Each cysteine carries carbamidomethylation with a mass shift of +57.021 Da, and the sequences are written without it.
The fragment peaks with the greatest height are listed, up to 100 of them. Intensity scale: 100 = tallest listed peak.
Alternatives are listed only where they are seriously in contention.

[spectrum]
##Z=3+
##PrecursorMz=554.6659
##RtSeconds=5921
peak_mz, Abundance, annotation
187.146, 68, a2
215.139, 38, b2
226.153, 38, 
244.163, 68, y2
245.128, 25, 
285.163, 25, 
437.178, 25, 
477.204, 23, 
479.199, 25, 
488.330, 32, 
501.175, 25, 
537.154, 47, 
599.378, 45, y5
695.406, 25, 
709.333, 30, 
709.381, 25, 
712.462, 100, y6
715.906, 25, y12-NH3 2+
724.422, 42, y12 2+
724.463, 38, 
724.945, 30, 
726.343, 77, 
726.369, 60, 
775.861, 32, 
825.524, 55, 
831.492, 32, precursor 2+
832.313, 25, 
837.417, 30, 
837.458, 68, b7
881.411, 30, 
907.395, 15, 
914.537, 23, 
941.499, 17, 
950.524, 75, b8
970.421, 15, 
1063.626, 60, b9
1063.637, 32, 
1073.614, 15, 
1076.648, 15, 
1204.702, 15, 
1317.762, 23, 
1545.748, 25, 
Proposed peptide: TIEHIDKLLIEIPK
Assignment confidence: 0.90
Alternatives: none in contention
PTMs: none; Calculated monoisotopic mass: 1660.9764 Da; Precursor error: -0.3 ppm; Bond coverage: 5 of 13; Source protein: Tetratricopeptide repeat protein 39B (D915_009343, A0A4E0RN65); Species: Fasciola hepatica; Neutral mass: 1660.976 Da; Order not shown by the fragments: T1-I2, E3-K7, I10-I12, P13-K14

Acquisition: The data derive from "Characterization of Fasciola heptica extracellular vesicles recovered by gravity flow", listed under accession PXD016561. This sample is of Fasciola hepatica origin. Experimental condition: material: extracellular vesicles from excretory-secretory products; time: adult stage, 5 h culture; extract: gravity flow dialysis isolation. The protein sample was treated with trypsin for digestion.